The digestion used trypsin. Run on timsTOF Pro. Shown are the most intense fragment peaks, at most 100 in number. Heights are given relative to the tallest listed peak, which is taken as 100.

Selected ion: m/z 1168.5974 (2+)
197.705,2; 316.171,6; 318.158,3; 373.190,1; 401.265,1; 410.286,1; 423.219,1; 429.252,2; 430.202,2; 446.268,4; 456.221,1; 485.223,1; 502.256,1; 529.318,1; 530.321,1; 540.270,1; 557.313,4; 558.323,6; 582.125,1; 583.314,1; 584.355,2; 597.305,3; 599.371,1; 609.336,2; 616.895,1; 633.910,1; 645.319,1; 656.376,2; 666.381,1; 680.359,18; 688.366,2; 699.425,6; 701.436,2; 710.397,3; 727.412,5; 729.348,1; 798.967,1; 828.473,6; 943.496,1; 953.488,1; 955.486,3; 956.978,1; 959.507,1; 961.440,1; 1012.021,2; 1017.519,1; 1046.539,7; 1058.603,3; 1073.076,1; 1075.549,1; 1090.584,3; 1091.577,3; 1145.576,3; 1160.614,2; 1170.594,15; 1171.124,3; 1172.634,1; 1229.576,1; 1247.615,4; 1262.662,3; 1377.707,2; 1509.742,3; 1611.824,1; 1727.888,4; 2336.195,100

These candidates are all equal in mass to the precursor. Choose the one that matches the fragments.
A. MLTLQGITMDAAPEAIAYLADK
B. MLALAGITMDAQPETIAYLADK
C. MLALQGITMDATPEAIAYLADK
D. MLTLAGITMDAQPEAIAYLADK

The answer is C.

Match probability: 99%
Ions assigned: {"2336.195": "prec", "680.359": "y6", "1046.539": "y20²⁺", "828.473": "b8", "699.425": "a7", "316.171": "b3", "727.412": "b7", "1727.888": "b17", "557.313": "b5", "446.268": "y4", "1262.662": "y12", "1145.576": "b11", "1090.584": "y10", "710.397": "b7-NH3", "597.305": "b6-NH3", "429.252": "b4", "1377.707": "y13", "609.336": "y5", "959.507": "b9", "1229.576": "b12-NH3", "529.318": "a5"}